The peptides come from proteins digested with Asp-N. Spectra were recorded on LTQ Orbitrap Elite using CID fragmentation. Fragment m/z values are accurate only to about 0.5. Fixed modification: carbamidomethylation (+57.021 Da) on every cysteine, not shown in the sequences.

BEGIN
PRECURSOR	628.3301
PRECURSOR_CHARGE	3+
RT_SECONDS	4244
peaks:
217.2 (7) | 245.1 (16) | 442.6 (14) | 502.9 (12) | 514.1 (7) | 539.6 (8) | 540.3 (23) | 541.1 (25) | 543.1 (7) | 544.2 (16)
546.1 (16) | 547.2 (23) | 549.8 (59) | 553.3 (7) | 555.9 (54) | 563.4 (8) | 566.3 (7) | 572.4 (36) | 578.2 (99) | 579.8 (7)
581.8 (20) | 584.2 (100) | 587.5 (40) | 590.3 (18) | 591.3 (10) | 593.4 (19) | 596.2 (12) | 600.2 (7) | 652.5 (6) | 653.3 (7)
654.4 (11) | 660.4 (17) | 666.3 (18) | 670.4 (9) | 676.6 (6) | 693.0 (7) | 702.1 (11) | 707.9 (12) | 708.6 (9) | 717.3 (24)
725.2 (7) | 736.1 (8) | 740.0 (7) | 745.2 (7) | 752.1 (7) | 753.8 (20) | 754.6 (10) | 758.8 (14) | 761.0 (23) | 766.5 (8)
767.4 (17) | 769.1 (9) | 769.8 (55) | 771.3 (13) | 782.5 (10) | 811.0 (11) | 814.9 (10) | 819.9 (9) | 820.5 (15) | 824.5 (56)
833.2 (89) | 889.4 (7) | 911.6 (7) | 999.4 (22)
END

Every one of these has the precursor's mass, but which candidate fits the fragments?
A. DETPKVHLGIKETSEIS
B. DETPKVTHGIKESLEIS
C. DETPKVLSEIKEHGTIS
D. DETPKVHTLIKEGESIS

DETPKVLSEIKEHGTIS, listed as C.

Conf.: 99%
Assigned peaks:
217.2	a2
245.1	b2
442.6	y8++
514.1	y5
547.2	y15+++
553.3	b5-H2O
555.9	b15+++
590.3	y16+++
652.5	b6-H2O
653.3	b6-NH3
670.4	b6
676.6	b12-H2O++
753.8	b13++
766.5	b7-NH3
769.8	y14++
771.3	y7
782.5	b14++
819.9	y15++
833.2	b15++
889.4	b16++
999.4	b9